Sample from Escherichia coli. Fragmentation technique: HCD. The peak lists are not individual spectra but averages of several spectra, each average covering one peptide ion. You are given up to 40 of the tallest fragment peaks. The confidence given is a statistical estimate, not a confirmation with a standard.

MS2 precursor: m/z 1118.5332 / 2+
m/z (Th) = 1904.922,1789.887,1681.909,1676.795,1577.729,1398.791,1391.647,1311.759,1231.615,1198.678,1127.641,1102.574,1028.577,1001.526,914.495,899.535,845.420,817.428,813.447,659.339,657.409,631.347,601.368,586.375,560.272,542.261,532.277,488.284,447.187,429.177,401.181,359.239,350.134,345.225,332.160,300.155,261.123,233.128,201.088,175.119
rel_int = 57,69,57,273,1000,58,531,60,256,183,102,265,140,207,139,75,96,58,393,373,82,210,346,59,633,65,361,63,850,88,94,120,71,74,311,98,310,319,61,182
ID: PYADLVWC[Carbamidomethyl]ETSTPDLELAR, probability 99%
Mods: carbamidomethylation on C8; Calculated monoisotopic mass: 2235.0518 Da; Intensity explained: 88%; Cleavages seen: 15 of 18; Source protein: Isocitrate lyase (aceA, P0A9G6); Position in protein: 281-299
Fragment annotation: 1577.729: y13 | 447.187: b4 | 560.272: b5 | 1391.647: y12 | 813.447: y7 | 659.339: b6 | 532.277: a5 | 601.368: y5 | 233.128: a2 | 332.160: b3 | 261.123: b2 | 1676.795: y14 | 1102.574: y10 | 1231.615: y11 | 631.347: a6 | 1001.526: y9 | 175.119: y1 | 914.495: y8 | 359.239: y3 | 300.155: int(ADL) | 845.420: b7 | 429.177: b4-H2O | 350.134: int(YAD) | 1789.887: y15 | 542.261: b5-H2O | 488.284: y4 | 817.428: a7 | 1904.922: y16